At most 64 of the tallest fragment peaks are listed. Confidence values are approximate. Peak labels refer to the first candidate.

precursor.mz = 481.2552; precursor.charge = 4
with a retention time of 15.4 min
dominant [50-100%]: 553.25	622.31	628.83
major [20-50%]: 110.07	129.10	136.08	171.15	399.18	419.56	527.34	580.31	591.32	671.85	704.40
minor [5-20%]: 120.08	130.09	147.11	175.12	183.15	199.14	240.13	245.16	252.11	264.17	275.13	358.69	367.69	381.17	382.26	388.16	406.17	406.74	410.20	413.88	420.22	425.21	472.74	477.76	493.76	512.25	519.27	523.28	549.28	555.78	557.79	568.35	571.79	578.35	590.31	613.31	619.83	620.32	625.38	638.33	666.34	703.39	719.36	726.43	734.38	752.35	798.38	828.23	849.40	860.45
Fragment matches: immonium H (110.07); immonium F (120.08); y1-H2O (129.10); y1-NH3 (130.09); y1 (147.11); b2 (252.11); b3-H2O (381.17); b3 (399.18); y11(3+) (419.56); b14(3+) (512.25); y9(2+) (523.28); b5 (553.25); y10-NH3(2+) (571.79); y10(2+) (580.31); y11-H2O(2+) (619.83); y11-NH3(2+) (620.32); y11(2+) (628.83); b6 (666.34); y7 (860.45)
Hits: {"HNFPGLPNGKDNKDQLK": 0.99}
Chemical formula: C84H132N26O26; Explained intensity: 37%; Protein's organism: Akkermansia muciniphila; Neutral mass: 1920.992 Da

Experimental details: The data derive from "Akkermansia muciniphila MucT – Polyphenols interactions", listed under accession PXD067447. The biological source of the sample is Akkermansia muciniphila ATCC BAA-835. Conditions of this sample: strain: MucT (ATCC BAA-835); material: cells; medium: basal medium; treatment: vehicle control; time: 21 h. Proteins were digested with trypsin. Instrument = Orbitrap Exploris 480; fragmentation = HCD.